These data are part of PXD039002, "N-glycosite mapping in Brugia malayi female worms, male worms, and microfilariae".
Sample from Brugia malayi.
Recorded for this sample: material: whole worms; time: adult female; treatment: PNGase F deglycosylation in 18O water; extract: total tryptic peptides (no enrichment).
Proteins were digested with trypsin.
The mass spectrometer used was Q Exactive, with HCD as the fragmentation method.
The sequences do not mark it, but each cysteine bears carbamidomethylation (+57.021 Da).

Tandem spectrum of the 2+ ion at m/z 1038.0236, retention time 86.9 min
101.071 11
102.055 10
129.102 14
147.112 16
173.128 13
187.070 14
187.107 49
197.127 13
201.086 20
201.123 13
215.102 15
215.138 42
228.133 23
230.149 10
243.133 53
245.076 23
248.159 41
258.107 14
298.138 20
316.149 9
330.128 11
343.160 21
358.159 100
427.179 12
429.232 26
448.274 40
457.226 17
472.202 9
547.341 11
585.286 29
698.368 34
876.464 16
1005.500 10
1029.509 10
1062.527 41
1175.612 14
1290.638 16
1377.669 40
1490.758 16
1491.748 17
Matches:
  IEDVQISDLGEAEEVSITK, 0.99
Bonds covered: 14 of 18; Residues the ladder does not order: I1-E2, A12-E14, S16-I17
Fragment ions:
mz,ion
101.071,imm(Q)
102.055,imm(E)
129.102,y1-H2O
147.112,y1
173.128,int. IS-CO
187.070,int. GE
187.107,int. VS
201.086,int. EA
201.123,int. IS
215.102,int. DV
215.138,a2
228.133,int. VQ
230.149,y2-H2O
243.133,b2
245.076,int. ED
248.159,y2
258.107,int. GEA
298.138,int. ISD-H2O
316.149,int. ISD
330.128,int. EAE
343.160,int. DVQ
358.159,b3
429.232,a4
448.274,y4
457.226,b4
472.202,int. EDVQ
547.341,y5
585.286,b5
698.368,b6
876.464,y8
1005.500,y9
1029.509,precursor-NH3^2
1062.527,y10
1175.612,y11
1290.638,y12
1377.669,y13
1490.758,y14